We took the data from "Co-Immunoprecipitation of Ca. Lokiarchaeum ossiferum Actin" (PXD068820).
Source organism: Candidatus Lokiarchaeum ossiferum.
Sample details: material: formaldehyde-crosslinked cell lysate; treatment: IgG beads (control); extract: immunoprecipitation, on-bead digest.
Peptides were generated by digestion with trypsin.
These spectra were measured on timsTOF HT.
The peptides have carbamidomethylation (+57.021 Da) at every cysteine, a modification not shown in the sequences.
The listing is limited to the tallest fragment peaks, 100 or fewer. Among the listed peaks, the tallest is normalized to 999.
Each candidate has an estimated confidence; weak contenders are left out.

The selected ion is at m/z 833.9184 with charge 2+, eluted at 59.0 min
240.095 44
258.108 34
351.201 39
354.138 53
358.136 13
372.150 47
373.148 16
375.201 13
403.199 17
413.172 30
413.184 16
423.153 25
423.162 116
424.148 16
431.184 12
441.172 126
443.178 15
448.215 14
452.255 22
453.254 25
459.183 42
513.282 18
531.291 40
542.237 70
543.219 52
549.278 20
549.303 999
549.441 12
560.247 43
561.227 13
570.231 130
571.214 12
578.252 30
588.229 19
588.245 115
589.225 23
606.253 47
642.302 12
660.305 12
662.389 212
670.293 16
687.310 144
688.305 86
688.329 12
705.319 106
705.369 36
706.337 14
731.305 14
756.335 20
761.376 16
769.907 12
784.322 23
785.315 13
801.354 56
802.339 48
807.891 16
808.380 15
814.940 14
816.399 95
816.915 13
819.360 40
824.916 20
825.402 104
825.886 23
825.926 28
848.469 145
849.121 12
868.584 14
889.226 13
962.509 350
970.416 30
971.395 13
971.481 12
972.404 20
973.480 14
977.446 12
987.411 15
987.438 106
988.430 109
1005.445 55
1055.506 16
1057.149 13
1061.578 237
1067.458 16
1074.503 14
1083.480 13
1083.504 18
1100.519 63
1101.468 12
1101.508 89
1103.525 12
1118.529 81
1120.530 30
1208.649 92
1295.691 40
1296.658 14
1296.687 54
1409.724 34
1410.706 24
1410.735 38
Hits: {"EQNSFVNWIPTGFK": "99%"}
Mods: none; Precursor mass error: +4.3 ppm; Cleavages seen: 10 of 13; Protein's organism: Candidatus Lokiarchaeum; Measured neutral mass: 1665.822 Da; Residues whose order the peaks leave open: E1-Q2, G12-K14
Ion assignments:
ion	m/z
y3	351.201
y4	452.255
y5	549.303
y6	662.389
y7	848.469
y8	962.509
y9	1061.578
y9^2	531.291
y10	1208.649
y11	1295.691
y12	1409.724
y12^2	705.369
b2	258.108
b3	372.150
b4	459.183
b5	606.253
b6	705.319
b7	819.360
b8	1005.445
b9	1118.529
b2-H2O	240.095
b3-H2O	354.138
b4-H2O	441.172
b5-H2O	588.245
b5-NH3	589.225
b6-H2O	687.310
b7-H2O	801.354
b7-NH3	802.339
b8-H2O	987.438
b9-H2O	1100.519
b9-NH3	1101.508
a8	977.446
prec-H2O^2	824.916
prec-NH3^2	825.402
PTGF internal	403.199
VNWI internal	513.282
y11 13C	1296.687
y12 13C	1410.735